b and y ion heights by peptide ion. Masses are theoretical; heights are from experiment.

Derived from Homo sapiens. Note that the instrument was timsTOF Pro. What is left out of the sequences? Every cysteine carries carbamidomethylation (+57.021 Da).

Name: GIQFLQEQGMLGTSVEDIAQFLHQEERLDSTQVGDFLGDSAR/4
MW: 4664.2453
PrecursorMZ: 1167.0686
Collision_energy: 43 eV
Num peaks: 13
446.240 40 b4
505.237 81 y5
559.324 100 b5
618.321 47 y6
687.382 74 b6
816.425 32 b7
937.437 62 y9
944.484 53 b8
1001.505 75 b9
1132.546 60 b10
1164.564 60 y11
1245.630 27 b11
1490.731 34 b14

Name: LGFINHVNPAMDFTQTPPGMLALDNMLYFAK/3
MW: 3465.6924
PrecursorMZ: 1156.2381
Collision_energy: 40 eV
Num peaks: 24
365.218 32 y3
528.282 48 y4
597.808 78 b11++
655.322 100 b12++
682.367 42 b6
715.365 61 y12++
728.856 72 b13++
781.436 29 b7
840.928 79 y15++
886.449 48 y7
891.452 68 y16++
893.933 78 b16++
895.478 61 b8
942.459 54 b17++
1001.476 34 y8
1063.568 43 b10
1114.560 45 y9
1177.077 67 b22++
1185.597 39 y10
1202.573 44 y21++
1233.619 69 b23++
1298.681 24 y11
1309.636 14 b12
1680.849 36 y15

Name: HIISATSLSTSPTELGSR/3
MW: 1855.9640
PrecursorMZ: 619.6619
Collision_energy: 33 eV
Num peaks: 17
319.172 13 y3
412.237 69 b8++
423.719 47 y8++
432.257 50 y4
451.266 47 b4
522.303 58 b5
561.299 41 y5
623.351 100 b6
662.347 38 y6
710.383 74 b7
759.400 41 y7
846.432 48 y8
910.499 57 b9
947.479 15 y9
1011.547 13 b10
1034.511 31 y10
1296.679 74 b13

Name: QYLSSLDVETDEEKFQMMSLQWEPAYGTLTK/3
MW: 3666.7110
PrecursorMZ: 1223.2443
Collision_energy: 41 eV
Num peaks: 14
405.213 36 b3
492.245 100 b4
519.314 7 y5
579.277 71 b5
682.377 80 y6
807.388 33 b7
850.467 54 y8
979.509 56 y9
1136.547 7 b10
1165.589 7 y10
1188.043 51 b20++
1252.072 79 b21++
1266.593 47 y21++
1293.647 23 y11

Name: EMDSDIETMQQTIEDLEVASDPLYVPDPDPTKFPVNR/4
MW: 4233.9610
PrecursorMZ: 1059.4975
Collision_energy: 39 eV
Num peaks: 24
376.117 36 b3
578.176 27 b5
585.817 26 y10++
632.352 25 y5
691.260 40 b6
691.857 44 y12++
741.391 27 y13++
820.303 17 b7
822.923 25 y14++
921.351 100 b8
927.991 24 y16++
958.547 15 y8
985.505 65 y17++
1029.021 31 y18++
1052.391 23 b9
1064.539 50 y19++
1114.073 25 y20++
1170.627 20 y10
1178.595 29 y21++
1235.137 33 y22++
1292.650 46 y23++
1357.171 34 y24++
1382.706 25 y12
1409.556 15 b12